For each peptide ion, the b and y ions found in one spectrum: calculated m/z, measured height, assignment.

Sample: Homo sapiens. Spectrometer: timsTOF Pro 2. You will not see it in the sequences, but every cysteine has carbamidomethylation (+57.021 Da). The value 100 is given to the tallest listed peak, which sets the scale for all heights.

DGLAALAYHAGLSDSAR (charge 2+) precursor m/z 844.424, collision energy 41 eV
(333.19,73) <y3>;
(428.21,100) <b5>;
(448.22,12) <y4>;
(541.30,61) <b6>;
(612.34,44) <b7>;
(705.35,42) <y7>;
(775.40,57) <b8>;
(776.39,44) <y8>;
(913.45,49) <y9>;
(1076.51,37) <y10>;
(1147.55,60) <y11>

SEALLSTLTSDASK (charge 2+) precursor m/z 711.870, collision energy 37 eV
(217.08,100) <b2>;
(288.12,79) <b3>;
(401.20,43) <b4>;
(420.21,43) <y4>;
(507.24,15) <y5>;
(514.29,41) <b5>;
(601.32,29) <b6>;
(608.29,26) <y6>;
(721.37,20) <y7>;
(822.42,35) <y8>;
(909.45,97) <y9>;
(1022.54,63) <y10>;
(1135.62,26) <y11>;
(1206.66,60) <y12>

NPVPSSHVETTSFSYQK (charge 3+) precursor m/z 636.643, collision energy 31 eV
(275.17,58) <y2>;
(311.17,39) <b3>;
(360.18,98) <b7^2>;
(438.23,51) <y3>;
(525.27,51) <y4>;
(663.82,65) <y11^2>;
(672.34,86) <y5>;
(750.85,76) <y13^2>;
(759.37,55) <y6>;
(799.38,54) <y14^2>;
(848.91,100) <y15^2>;
(860.41,85) <y7>;
(1090.51,57) <y9>

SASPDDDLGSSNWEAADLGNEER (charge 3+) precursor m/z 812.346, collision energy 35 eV
(246.11,90) <b3>;
(304.16,62) <y2>;
(416.69,76) <y7^2>;
(452.21,63) <y8^2>;
(458.19,35) <b5>;
(487.73,76) <y9^2>;
(547.25,65) <y4>;
(604.27,100) <y5>;
(645.29,79) <y11^2>;
(688.24,47) <b7>;
(702.31,29) <y12^2>;
(717.35,60) <y6>;
(789.34,59) <y14^2>;
(801.33,58) <b8>;
(832.38,53) <y7>;
(858.35,49) <b9>;
(903.42,59) <y8>;
(945.38,26) <b10>;
(974.45,40) <y9>;
(1032.41,34) <b11>;
(1103.50,68) <y10>;
(1146.45,23) <b12>;
(1532.61,25) <b15>